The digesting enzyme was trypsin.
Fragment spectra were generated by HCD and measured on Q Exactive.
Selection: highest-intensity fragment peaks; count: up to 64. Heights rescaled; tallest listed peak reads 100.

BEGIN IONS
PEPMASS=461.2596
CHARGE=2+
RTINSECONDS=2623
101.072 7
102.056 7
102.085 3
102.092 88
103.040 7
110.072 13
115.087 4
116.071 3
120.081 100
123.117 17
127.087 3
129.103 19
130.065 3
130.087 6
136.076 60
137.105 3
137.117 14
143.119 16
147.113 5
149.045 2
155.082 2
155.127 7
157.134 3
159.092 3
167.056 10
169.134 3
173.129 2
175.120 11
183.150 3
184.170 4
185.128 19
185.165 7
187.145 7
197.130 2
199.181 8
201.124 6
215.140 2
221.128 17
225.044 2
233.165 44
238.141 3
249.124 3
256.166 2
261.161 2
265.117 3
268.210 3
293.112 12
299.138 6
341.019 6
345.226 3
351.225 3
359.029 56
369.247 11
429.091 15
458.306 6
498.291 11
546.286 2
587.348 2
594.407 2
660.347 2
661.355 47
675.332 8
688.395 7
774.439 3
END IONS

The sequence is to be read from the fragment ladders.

Precursor m/z 461.2596 at 2+ works out to 920.505 Da neutral mass.

y-ion series, C-terminus onward, starting at 19.018 (water plus a proton):
y1 185.128: +166.110 = R(+10.01)
y2 256.166: +71.038 = A
y3 369.247: +113.081 = L/I
y4 498.291: +129.044 = E
y5 661.355: +163.064 = Y
y6 774.439: +113.084 = L/I
The last y ion falls 147.07 short of MH+, which corresponds to F

The matching peptide is FIYEIAR[Label:13C(6)15N(4)]; 920.500 Da is its calculated mass. Note that the steps do not separate L from I.

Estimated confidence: very strong, 99%
Labelled peaks:
102.056: imm(E)
120.081: imm(F)
136.076: imm(Y)
185.128: y1
233.165: a2
256.166: y2
261.161: b2
369.247: y3
498.291: y4
661.355: y5
774.439: y6